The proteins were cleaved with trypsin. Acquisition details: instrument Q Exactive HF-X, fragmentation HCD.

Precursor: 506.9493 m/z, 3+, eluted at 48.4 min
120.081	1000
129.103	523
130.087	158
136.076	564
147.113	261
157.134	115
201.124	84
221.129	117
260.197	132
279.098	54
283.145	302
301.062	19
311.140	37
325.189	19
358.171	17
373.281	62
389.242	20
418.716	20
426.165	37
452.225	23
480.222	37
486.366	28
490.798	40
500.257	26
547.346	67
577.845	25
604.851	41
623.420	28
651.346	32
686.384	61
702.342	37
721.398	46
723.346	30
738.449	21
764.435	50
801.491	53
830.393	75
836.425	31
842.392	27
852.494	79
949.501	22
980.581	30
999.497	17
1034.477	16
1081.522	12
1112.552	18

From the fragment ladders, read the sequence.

The neutral mass of the precursor (m/z 506.9493, 3+) is 1517.826 Da.

y-ion ladder, read starting at the C-terminus, from H2O plus a proton (19.018):
y1 147.113: +128.095 = K
y2 260.197: +113.084 = L/I
y3 373.281: +113.084 = L/I
y4 486.366: +113.085 = L/I
y5 623.420: +137.054 = H
y6 738.449: +115.029 = D
y7 852.494: +114.045 = N
y8 980.581: +128.087 = K
Between the last y ion and the whole peptide (MH+): 538.25 = an open gap

Take a proton (1.007) as the start and read the b series from the N-terminus:
b2 311.140: +310.133 = possibly F + Y (order not shown)
b3 426.165: +115.025 = D

Given the precursor mass, the b ion at 426.165 and the y ion at 980.581 break bonds that are 113.09 apart: L/I

That gives [310.133]DLKNDHLLLK; these steps do not settle the rest. I and L are not distinguished.

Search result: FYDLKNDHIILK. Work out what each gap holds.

FY accounts for the 310.133 gap (calc. 310.132).
Total: 1517.824 Da calculated, 1517.826 Da from the precursor.

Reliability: 99%
Marked peaks: 147.11 -> y1 | 260.20 -> y2 | 373.28 -> y3 | 486.37 -> y4 | 623.42 -> y5 | 738.45 -> y6 | 852.49 -> y7 | 980.58 -> y8 | 490.80 -> y8 2+ | 547.35 -> y9 2+ | 604.85 -> y10 2+ | 686.38 -> y11 2+ | 311.14 -> b2 | 426.17 -> b3 | 129.10 -> y1-H2O | 130.09 -> y1-NH3 | 283.15 -> a2 | 279.10 -> YD internal | 358.17 -> KND internal | 480.22 -> NDHI internal | 120.08 -> imm. F | 136.08 -> imm. Y